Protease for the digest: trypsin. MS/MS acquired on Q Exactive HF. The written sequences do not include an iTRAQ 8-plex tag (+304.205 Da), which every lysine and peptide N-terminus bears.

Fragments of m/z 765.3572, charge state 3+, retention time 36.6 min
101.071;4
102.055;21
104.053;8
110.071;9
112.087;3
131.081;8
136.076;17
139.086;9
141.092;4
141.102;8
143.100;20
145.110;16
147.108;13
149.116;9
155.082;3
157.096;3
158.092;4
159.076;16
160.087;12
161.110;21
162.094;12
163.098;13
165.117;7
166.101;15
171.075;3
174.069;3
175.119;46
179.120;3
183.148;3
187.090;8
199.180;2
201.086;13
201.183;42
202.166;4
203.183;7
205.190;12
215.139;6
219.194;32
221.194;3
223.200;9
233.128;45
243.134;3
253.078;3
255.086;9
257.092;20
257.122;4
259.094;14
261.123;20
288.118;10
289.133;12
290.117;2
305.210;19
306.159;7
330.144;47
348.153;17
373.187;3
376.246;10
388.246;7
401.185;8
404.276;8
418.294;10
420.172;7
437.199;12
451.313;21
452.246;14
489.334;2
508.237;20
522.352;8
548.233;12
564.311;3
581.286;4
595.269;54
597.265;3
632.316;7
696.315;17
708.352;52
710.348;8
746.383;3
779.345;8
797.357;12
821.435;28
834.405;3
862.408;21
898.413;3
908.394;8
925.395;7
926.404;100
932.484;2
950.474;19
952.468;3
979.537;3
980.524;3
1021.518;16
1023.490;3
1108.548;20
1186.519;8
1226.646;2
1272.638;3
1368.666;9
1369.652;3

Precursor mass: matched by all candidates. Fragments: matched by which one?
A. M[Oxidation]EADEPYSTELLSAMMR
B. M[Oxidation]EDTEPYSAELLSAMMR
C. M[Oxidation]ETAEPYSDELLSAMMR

B.

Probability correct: 0.99
Fragment assignments: 102.06 (imm(E)) | 104.05 (imm(M)) | 112.09 (imm(R-NH3)) | 131.08 (internal SA-CO) | 136.08 (imm(Y)) | 158.09 (y1-NH3) | 159.08 (internal SA) | 175.12 (y1) | 201.09 (internal AE) | 215.14 (internal EL-CO) | 233.13 (internal PY-CO) | 243.13 (internal EL) | 261.12 (internal PY) | 288.12 (internal SAE) | 289.13 (y2-NH3) | 290.12 (internal SAM) | 305.21 (whole tag) | 306.16 (y2) | 330.14 (internal PYS-H2O) | 348.15 (internal PYS) | 420.17 (y3-NH3) | 437.20 (y3) | 452.25 (b1) | 508.24 (y4) | 548.23 (internal PYSAE) | 581.29 (b2) | 595.27 (y5) | 632.32 (b3-CH4SO) | 696.32 (b3) | 708.35 (y6) | 779.35 (b4-H2O) | 797.36 (b4) | 821.44 (y7) | 862.41 (b5-CH4SO) | 898.41 (a5) | 908.39 (b5-H2O) | 926.40 (b5) | 950.47 (y8) | 1021.52 (y9) | 1108.55 (y10) | 1186.52 (b7) | 1368.67 (y12)